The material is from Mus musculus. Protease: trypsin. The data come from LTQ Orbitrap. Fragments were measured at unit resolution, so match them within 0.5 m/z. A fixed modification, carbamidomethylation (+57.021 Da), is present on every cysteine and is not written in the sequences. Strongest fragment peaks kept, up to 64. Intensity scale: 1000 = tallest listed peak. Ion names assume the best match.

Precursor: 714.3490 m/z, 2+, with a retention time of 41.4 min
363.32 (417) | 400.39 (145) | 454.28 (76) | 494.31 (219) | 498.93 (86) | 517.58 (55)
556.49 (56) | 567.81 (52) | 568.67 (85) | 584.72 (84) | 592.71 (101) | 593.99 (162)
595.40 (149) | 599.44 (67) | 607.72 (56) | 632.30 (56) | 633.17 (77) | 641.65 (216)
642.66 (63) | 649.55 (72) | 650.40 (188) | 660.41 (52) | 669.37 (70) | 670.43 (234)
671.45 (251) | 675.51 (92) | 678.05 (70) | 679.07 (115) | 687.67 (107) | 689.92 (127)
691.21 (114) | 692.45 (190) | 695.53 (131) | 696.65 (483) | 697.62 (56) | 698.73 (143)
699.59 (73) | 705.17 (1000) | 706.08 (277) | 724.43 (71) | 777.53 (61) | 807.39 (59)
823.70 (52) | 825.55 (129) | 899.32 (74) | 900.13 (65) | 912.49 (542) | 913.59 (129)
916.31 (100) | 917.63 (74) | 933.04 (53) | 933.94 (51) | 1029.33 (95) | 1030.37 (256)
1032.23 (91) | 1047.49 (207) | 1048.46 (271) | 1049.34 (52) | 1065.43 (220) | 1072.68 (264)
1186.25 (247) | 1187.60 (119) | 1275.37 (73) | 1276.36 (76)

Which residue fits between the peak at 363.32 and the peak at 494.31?
The difference is 130.99, which corresponds to methionine (M), residue mass 131.04.

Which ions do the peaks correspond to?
{"y3": 363.32, "y4": 494.31, "y5": 595.40, "y6": 724.43, "y7": 825.55, "y8": 912.49, "y9": 1072.68, "y10++": 593.99, "y11++": 650.40, "y12++": 679.07, "b10": 1065.43, "y7-H2O": 807.39, "b9-H2O": 916.31, "b10-H2O": 1047.49, "b10-NH3": 1048.46, "p-H2O++": 705.17, "y8 isotope": 913.59, "b10-NH3 isotope": 1049.34}

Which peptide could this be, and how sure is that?
AGLNCSTETMPIK(+6), 0.99